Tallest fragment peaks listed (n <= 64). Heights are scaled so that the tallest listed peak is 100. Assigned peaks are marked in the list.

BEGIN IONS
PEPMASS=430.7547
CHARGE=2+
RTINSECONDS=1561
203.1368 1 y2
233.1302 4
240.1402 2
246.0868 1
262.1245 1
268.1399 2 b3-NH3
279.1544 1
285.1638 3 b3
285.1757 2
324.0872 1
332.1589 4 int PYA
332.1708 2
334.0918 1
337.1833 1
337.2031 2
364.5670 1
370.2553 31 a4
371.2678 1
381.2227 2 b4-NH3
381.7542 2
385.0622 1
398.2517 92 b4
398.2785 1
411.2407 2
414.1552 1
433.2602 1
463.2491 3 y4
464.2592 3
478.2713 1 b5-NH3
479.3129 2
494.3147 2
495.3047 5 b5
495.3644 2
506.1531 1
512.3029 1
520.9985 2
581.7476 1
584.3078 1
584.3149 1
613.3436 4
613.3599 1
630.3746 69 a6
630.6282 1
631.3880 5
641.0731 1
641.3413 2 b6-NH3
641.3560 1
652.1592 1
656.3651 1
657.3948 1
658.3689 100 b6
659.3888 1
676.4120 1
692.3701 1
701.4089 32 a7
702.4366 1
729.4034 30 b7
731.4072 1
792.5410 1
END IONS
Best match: RGAIPYAL - near certain, 98%
Elemental formula: C40H65N11O10; Monoisotopic mass: 859.4916 Da; Precursor error: +3.8 ppm; Protein's organism: Mus musculus; Order taken from the database: R1-A3

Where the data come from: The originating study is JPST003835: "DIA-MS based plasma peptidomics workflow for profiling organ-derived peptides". The specimen is from Mus musculus. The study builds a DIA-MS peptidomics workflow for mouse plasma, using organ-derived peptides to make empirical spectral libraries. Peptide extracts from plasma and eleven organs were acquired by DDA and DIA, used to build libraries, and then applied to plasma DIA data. The sample: material: plasma; extract: endogenous peptide extract. Proteolytic digestion was not part of the sample preparation. The measurements were made on timsTOF HT.